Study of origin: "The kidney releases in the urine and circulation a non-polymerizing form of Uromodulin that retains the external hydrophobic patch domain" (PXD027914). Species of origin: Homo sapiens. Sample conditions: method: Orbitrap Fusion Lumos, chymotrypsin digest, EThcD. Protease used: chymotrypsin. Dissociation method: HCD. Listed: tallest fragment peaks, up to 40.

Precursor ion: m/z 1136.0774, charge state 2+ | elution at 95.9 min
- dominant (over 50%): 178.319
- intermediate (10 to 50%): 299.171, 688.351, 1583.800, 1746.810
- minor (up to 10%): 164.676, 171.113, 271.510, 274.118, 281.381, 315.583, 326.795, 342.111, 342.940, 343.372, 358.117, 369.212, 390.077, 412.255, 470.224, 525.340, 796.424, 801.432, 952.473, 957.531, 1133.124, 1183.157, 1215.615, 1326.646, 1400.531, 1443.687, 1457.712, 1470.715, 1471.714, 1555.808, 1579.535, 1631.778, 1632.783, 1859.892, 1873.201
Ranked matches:
1. AVQLLDSSNQEERLPEGSVSL, 99%
Modified residues: none
Chemical formula: C95H159N27O37
Precursor error: +0.5 ppm
Cleavages seen: 10 of 20
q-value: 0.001
Protein: Inter-alpha-trypsin inhibitor heavy chain H4 (ITIH4, Q14624)
Protein positions: 359-379
Protein's organism: Homo sapiens
Termini: one end was not made by the enzyme
Stretches of unproven order: A1-V2, N9-Q10, P15-L21
Labelled peaks:
m/z 688.351: y7
m/z 801.432: y8
m/z 957.531: y9
m/z 1215.615: y11
m/z 1457.712: y13
m/z 1631.778: y15
m/z 1746.810: y16
m/z 1859.892: y17
m/z 171.113: b2
m/z 299.171: b3
m/z 412.255: b4
m/z 525.340: b5
m/z 1470.715: b13
m/z 1583.800: b14
m/z 1326.646: y12-NH3
m/z 796.424: b8-H2O
m/z 1555.808: a14
m/z 470.224: int(PEGSV)
m/z 1471.714: b13 M+1
m/z 1632.783: y15 M+1